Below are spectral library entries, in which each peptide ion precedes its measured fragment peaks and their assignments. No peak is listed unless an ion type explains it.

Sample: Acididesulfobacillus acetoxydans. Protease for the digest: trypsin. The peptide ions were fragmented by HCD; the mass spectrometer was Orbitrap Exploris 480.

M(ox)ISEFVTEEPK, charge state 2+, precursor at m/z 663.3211
x=102.055 y=7 Imm-E;
x=120.082 y=27 Imm-F;
x=129.103 y=59 y1-18;
x=147.114 y=11 y1;
x=201.123 y=10 int(IS);
x=226.156 y=9 y2-18;
x=233.133 y=100 a2;
x=244.168 y=40 y2;
x=261.129 y=21 b2;
x=348.161 y=10 b3;
x=355.204 y=12 y3-18;
x=502.257 y=11 y4;
x=603.306 y=30 y5;
x=702.376 y=14 y6;
x=849.441 y=22 y7;
x=978.485 y=17 y8;
x=1065.512 y=64 y9
Certainty: very strong, 99%

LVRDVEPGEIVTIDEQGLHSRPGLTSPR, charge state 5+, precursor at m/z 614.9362
x=102.055 y=15 Imm-E;
x=173.129 y=15 int(VT-28);
x=175.120 y=33 y1;
x=185.166 y=21 a2;
x=187.145 y=32 int(TI-28);
x=201.125 y=16 int(VT);
x=213.162 y=13 b2;
x=215.140 y=13 int(TI);
x=284.126 y=29 int(EPG);
x=433.743 y=10 b8^2;
x=485.777 y=13 y9^2;
x=498.266 y=23 b9^2;
x=550.621 y=24 y15^3;
x=554.307 y=23 y10^2;
x=588.317 y=36 y16^3;
x=621.997 y=69 y17^3;
x=639.363 y=30 y12^2;
x=655.020 y=41 y18^3;
x=703.391 y=27 y13^2;
x=712.403 y=76 b6;
x=767.911 y=28 y14^2;
x=816.913 y=10 y15-17^2;
x=825.427 y=100 y15^2;
x=866.478 y=13 b8;
x=881.973 y=34 y16^2;
x=932.493 y=47 y17^2;
x=982.026 y=13 y18^2;
x=982.533 y=17 b18^2;
x=995.521 y=75 b9;
x=1108.603 y=19 b10
Certainty: very strong, 99%

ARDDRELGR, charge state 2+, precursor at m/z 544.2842
x=112.087 y=11 Imm-R-17;
x=157.110 y=7 y1-18;
x=175.120 y=34 y1;
x=211.120 y=7 b2-17;
x=343.176 y=12 b3;
x=345.223 y=6 y3;
x=430.718 y=7 y7^2;
x=457.233 y=9 b8^2;
x=458.200 y=10 b4;
x=500.264 y=9 y8-17^2;
x=535.284 y=99 precursor-18^2;
x=535.779 y=100 precursor-17^2;
x=630.370 y=7 y5;
x=728.370 y=12 y6-17;
x=745.402 y=7 y6;
x=856.432 y=6 b7;
x=860.419 y=10 y7
Certainty: very strong, 99%